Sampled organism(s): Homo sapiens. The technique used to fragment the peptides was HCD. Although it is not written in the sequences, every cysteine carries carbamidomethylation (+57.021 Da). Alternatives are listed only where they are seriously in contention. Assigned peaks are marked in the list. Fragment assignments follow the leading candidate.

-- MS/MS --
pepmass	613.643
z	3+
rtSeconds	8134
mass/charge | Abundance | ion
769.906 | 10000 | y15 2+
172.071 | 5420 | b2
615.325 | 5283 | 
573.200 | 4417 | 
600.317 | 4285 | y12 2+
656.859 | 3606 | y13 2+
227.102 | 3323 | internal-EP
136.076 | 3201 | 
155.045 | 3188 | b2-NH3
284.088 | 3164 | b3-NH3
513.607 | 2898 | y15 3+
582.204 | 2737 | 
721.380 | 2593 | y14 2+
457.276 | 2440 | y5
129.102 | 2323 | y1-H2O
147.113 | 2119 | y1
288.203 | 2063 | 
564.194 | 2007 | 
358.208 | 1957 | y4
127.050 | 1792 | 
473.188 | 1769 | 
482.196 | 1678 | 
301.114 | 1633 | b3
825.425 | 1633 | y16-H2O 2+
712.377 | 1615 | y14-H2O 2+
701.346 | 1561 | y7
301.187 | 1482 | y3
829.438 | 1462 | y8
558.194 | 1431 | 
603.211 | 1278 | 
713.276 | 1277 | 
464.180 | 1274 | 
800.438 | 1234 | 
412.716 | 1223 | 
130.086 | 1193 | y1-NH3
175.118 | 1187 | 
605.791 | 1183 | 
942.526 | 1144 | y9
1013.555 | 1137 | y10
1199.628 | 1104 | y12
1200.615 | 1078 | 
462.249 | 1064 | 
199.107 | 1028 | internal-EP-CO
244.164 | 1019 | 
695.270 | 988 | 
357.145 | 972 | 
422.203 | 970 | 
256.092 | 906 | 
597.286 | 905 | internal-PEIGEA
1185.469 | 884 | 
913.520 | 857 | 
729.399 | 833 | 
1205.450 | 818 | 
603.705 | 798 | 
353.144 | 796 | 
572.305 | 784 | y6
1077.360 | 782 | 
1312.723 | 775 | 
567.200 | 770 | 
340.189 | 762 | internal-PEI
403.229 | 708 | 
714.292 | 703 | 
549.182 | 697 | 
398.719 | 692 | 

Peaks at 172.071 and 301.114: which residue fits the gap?
Observed difference: 129.043. Matching residue: glutamate (E). Residue mass: 129.043.

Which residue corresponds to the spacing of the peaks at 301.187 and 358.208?
Measured gap 57.021 versus residue mass 57.021: a match to glycine (G).

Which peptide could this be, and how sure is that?
1. GNEPEIGEALKEDVGPGK - confident